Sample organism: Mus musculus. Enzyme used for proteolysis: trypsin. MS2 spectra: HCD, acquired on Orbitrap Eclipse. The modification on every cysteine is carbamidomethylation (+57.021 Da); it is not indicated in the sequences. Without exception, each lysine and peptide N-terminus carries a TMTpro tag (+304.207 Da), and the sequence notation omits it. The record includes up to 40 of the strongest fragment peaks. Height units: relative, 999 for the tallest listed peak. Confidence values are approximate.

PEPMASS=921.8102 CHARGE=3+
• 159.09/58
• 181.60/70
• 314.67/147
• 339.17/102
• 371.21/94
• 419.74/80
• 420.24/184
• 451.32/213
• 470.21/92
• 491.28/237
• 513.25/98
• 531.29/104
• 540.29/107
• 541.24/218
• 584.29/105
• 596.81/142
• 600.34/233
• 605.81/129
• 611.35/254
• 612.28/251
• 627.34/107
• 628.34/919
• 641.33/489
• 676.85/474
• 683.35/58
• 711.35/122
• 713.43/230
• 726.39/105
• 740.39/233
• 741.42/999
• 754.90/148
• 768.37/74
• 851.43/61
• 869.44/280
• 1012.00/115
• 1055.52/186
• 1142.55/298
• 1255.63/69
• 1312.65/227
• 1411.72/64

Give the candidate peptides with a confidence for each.
DAHLPPGSMAAVGLSWEECK
Confidence: 99%

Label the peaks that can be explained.
741.42: b4, 628.34: b3, 641.33: b10(2+), 676.85: b11(2+), 1142.55: y6, 869.44: y4, 611.35: y2, 491.28: b2, 740.39: y3, 600.34: a3, 713.43: a4, 1312.65: y8, 541.24: internal PPGSMA, 451.32: y1, 1055.52: y5, 420.24: b1, 754.90: b13(2+), 314.67: b3(2+), 596.81: b9-H2O(2+), 605.81: b9(2+), 1012.00: y16(2+), 540.29: b8(2+), 726.39: b12(2+), 531.29: b8-H2O(2+), 339.17: internal PPGS, 371.21: b4(2+), 470.21: internal PPGSM, 419.74: b5(2+), 1255.63: y7, 1411.72: y9, 851.43: y4-H2O, 159.09: immonium W

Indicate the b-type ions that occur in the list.
b1, b2, b3, b4, b5, b8, b9, b10, b11, b12 and b13.

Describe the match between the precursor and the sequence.
A theoretical m/z of 921.8078 puts the error at +2.6 ppm.